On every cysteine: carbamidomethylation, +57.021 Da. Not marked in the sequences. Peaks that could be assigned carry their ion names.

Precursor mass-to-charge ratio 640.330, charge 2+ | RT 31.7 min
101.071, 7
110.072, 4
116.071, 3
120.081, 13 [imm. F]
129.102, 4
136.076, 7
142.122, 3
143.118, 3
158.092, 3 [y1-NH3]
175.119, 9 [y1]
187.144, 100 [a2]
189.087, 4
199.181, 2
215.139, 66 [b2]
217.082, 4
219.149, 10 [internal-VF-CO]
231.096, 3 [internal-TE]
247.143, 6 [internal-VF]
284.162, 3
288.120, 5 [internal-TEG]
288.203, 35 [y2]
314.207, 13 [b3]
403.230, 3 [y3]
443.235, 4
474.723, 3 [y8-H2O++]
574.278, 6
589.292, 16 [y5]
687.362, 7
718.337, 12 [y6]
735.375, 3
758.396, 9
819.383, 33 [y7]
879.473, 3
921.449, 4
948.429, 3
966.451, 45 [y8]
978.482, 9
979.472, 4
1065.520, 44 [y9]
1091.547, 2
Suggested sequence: TIVFTEGEDLR
Estimated confidence: 0.99
Mods: none | Molecular formula: C56H90N14O20 | Bond coverage: 8 of 10 | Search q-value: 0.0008 | From protein: Phosphate acetyltransferase (pta, E6MEX0) | Location: 17-27 | Taxon: Pseudoramibacter alactolyticus | Stretches of unproven order: T1-I2, G7-E8

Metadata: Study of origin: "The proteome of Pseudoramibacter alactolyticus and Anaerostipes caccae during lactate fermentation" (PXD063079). Species listed for the study: Anaerostipes caccae and Pseudoramibacter alactolyticus. Proteolysis was carried out with trypsin. Fragmentation was carried out by HCD, with Q Exactive as the instrument.